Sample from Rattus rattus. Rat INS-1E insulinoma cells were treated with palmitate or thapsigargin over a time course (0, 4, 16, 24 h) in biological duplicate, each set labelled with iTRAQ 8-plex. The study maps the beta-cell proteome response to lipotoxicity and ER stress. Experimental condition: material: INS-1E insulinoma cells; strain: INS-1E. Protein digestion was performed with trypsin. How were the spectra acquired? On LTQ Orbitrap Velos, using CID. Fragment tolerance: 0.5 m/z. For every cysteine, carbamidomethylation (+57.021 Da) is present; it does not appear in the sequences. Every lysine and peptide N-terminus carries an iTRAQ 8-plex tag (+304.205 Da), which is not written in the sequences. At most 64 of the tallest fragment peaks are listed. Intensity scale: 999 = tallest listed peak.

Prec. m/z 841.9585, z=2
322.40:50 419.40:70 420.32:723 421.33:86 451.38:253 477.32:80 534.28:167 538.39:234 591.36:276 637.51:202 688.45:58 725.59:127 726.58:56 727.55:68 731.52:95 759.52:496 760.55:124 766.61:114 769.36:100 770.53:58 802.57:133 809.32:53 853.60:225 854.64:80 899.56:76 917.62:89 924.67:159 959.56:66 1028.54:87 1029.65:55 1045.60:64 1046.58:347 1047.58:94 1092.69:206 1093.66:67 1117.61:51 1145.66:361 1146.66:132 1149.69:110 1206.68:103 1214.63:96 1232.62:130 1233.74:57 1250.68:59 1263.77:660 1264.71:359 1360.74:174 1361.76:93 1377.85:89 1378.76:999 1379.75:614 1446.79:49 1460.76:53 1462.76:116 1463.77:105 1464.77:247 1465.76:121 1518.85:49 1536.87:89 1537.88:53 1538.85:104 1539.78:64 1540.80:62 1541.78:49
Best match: DGGGPAASEVSK
Certainty: very strong
Could also be: none
Modified residues: only the fixed ones; Chemical formula: C57[13C]14H119N19[15N]2O25; Theoretical neutral mass: 1681.9096 Da; Precursor mass error: -4.3 ppm
Peak identities:
mz,ion
420.32,b1
1263.77,y11
759.52,b6
1145.66,b10
1264.71,y11 isotope
1046.58,b9
591.36,b4
451.38,y1
538.39,y2
853.60,y5
1092.69,y8
637.51,y3
534.28,b3
924.67,y6
1146.66,b10 isotope
1232.62,b11
760.55,b6 isotope
766.61,y4
1149.69,y9
1206.68,y10
1214.63,b11-H2O
731.52,a6
1047.58,b9 isotope
917.62,b8
1028.54,b9-H2O
421.33,b1 isotope
854.64,y5 isotope
477.32,b2
899.56,b8-H2O
1093.66,y8 isotope
688.45,b5
1233.74,b11 isotope
1029.65,b9-H2O isotope
1117.61,a10